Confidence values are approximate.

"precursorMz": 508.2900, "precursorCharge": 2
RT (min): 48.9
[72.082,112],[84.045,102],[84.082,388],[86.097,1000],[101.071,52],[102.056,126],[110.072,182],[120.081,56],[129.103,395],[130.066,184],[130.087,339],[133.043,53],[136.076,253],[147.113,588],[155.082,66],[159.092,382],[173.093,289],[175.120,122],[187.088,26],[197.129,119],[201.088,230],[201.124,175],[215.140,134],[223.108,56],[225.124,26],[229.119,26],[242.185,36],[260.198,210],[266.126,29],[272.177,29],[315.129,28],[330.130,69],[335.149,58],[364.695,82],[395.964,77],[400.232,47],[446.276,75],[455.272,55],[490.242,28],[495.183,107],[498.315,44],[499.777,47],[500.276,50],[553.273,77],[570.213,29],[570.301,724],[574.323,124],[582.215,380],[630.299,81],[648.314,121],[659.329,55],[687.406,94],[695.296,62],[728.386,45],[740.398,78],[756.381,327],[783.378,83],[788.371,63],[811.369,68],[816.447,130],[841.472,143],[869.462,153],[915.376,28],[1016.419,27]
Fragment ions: y1+ +K 147.113, y2+ +L 260.198, y3+ +W 446.276, b4+ 455.272, b5+ +D 570.301, b6+ +W 756.381, b7+ +L 869.462, y1-H2O+ 129.103, y1-NH3+ 130.087, y2-H2O+ 242.185, b5-NH3+ 553.273, a6+ 728.386, a7+ 841.472, p-NH3++ 499.777, int(AQD) 315.129, Imm-V 72.082, Imm-Q-NH3 84.045, Imm-K-NH3 84.082, Imm-L/I 86.097, Imm-Q 101.071, Imm-W 159.092, p-NH3++ isotope 500.276
Likeliest peptide: RVAQDWLK
Estimated confidence: near certain
Not ruled out: none found
PTMs: none
Calculated mass: 1014.5611 Da
Share of listed intensity explained: 56%
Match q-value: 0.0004
Source protein: MICOS complex subunit Mic60 (Immt, Q8CAQ8)
Residues: 718-725
Measured neutral mass: 1014.565 Da
Order taken from the database: R1-Q4

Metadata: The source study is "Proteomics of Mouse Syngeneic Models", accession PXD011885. Taxon: Mus musculus. The proteins were cleaved with trypsin. Acquisition: HCD on Q Exactive.